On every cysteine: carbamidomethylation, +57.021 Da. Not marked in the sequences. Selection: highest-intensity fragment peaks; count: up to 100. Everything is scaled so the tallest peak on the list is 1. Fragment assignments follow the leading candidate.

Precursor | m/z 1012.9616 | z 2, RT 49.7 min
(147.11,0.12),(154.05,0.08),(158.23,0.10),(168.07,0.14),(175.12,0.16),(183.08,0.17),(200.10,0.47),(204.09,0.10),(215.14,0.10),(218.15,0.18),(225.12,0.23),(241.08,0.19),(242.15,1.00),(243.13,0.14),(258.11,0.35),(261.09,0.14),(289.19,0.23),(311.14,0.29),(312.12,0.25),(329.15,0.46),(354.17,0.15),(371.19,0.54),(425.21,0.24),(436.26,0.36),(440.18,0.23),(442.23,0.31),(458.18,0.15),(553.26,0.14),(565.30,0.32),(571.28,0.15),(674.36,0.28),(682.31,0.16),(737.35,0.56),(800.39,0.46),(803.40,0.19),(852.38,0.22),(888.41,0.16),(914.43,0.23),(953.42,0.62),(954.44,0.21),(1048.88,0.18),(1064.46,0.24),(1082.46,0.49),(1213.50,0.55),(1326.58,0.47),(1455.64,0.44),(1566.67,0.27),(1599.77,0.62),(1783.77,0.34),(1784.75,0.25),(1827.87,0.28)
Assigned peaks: y(1) at 147.11 | internal-AQ at 200.10 | y(2) at 218.15 | b(2)-NH3 at 225.12 | b(2) at 242.15 | internal-QE at 258.11 | internal-ME at 261.09 | y(3) at 289.19 | internal-QEA-H2O at 311.14 | internal-QEA at 329.15 | b(3)-NH3 at 354.17 | b(3) at 371.19 | b(4)-NH3 at 425.21 | y(4) at 436.26 | b(4) at 442.23 | b(5)-NH3 at 553.26 | y(5) at 565.30 | b(6)-NH3 at 682.31 | y(7) at 737.35 | y(8) at 852.38 | y(9) at 953.42 | y(10)-H2O at 1064.46 | y(10) at 1082.46 | y(11) at 1213.50 | y(12) at 1326.58 | y(13) at 1455.64 | y(14)-NH3 at 1566.67 | y(16) at 1783.77
Peptide: LQEAQELMETDGDEFAAK, 99%
Mods: none | Elemental formula: C85H133N21O34S | Error: +2.1 ppm | Intensity explained: 67% | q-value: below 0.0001 | Order not fixed by the main ion series: L1-Q2, G12-D13

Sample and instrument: The sample was digested using trypsin. The spectra were recorded with HCD fragmentation.